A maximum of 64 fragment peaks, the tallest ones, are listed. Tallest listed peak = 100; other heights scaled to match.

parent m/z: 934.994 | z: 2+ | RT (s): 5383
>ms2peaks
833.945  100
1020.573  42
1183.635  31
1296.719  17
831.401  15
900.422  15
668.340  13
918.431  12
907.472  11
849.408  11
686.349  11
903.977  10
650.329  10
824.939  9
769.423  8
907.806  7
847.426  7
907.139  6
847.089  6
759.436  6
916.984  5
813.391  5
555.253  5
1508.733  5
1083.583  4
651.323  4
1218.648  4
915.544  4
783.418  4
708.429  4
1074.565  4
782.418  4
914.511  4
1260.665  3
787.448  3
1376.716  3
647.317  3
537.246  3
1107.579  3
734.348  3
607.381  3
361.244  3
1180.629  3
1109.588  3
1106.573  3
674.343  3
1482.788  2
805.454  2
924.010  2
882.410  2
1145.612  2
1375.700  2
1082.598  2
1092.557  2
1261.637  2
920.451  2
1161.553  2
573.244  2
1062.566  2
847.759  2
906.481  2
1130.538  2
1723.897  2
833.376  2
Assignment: TTPSWLYSPGATFVTIK (prob. 0.99)
Elemental formula: C89H133N19O25; Monoisotopic mass: 1867.9720 Da; Backbone bonds with an ion: 8 of 16
Assigned peaks:
833.945 → y15²⁺
1020.573 → y10
1183.635 → y11
1296.719 → y12
831.401 → b7-H2O
668.340 → b6-H2O
918.431 → b8-H2O
849.408 → b7
686.349 → b6
824.939 → y15-H2O²⁺
555.253 → b5-H2O
1508.733 → b14
708.429 → y6
647.317 → internal-PSWLY
734.348 → internal-PSWLYS
607.381 → y5
361.244 → y3
1482.788 → y13
1161.553 → b11

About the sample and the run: Proteins were cut into peptides with trypsin. Instrument = LTQ Orbitrap Velos; fragmentation = CID.